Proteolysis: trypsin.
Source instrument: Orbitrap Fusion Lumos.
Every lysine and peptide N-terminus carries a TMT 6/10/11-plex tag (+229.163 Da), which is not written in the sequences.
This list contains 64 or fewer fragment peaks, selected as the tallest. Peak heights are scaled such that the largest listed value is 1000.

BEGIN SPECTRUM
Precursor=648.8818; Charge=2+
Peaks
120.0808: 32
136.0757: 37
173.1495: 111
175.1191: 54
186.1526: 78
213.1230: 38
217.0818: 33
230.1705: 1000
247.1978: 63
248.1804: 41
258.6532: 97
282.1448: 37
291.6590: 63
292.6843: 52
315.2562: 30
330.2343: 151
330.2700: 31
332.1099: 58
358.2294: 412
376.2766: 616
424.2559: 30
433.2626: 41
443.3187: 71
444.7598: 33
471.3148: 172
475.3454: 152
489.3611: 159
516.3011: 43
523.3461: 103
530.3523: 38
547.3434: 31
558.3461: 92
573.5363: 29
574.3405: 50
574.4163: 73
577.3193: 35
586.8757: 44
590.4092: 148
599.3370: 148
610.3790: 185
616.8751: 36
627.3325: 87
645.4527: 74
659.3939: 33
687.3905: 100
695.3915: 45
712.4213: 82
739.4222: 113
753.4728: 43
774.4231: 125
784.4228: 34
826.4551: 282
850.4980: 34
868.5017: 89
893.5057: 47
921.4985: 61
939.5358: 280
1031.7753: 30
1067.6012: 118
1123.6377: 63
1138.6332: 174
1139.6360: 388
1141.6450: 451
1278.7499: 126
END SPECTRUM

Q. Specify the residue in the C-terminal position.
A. K (lysine).

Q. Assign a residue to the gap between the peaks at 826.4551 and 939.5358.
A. The spacing of 113.0807 matches leucine or isoleucine (L/I), whose residue mass is 113.0841.

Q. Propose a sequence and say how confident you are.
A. QLSESFK
How sure: firm

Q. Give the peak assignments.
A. immonium F (120.0808) | cleaved tag (230.1705) | a1 (330.2343) | b1 (358.2294) | y1 (376.2766) | a2 (443.3187) | b2 (471.3148) | y2 (523.3461) | a3 (530.3523) | b3 (558.3461) | y3 (610.3790) | a4 (659.3939) | b4 (687.3905) | y4 (739.4222) | b5 (774.4231) | y5 (826.4551) | b6 (921.4985) | y6 (939.5358)